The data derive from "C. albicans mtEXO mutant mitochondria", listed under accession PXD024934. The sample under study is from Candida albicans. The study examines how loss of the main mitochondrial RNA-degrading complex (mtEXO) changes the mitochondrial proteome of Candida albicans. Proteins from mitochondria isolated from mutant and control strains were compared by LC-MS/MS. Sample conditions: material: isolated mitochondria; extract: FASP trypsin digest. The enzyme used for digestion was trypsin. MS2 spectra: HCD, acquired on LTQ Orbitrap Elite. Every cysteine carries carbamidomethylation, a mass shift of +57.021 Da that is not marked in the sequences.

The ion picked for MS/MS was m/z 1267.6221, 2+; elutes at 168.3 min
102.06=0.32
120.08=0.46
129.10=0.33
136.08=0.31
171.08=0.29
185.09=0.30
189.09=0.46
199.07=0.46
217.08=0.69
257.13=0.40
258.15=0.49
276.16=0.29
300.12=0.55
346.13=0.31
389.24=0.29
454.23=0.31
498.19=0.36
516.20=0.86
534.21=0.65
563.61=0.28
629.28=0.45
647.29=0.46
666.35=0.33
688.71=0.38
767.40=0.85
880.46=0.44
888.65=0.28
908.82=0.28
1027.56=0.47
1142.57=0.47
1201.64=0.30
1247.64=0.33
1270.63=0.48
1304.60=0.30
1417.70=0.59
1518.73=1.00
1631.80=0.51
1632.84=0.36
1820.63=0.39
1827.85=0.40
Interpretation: TSESEIQQLTFQDFITNYIEK
Chance of being right: 99%
Other contenders: none
Modified residues: none | Calculated mass: 2533.2224 Da | Error: +2.9 ppm | Backbone bonds with an ion: 14 of 20 | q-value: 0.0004 | Order not shown by the fragments: T1-S2, E3-E5, N17-Y18, E20-K21
Labelled peaks:
ion	m/z
y12	1518.73
b5-H2O	516.20
y6	767.40
int SE	217.08
b5	534.21
y11	1417.70
b3-H2O	300.12
y13	1631.80
y2-H2O	258.15
y10	1270.63
y9	1142.57
y8	1027.56
b2	189.09
imm F	120.08
int SE-H2O	199.07
b6	647.29
b6-H2O	629.28
y7	880.46
int QQ	257.13
y5	666.35
y1-H2O	129.10
imm E	102.06
int ESE	346.13
imm Y	136.08
b2-H2O	171.08
y2	276.16
y3	389.24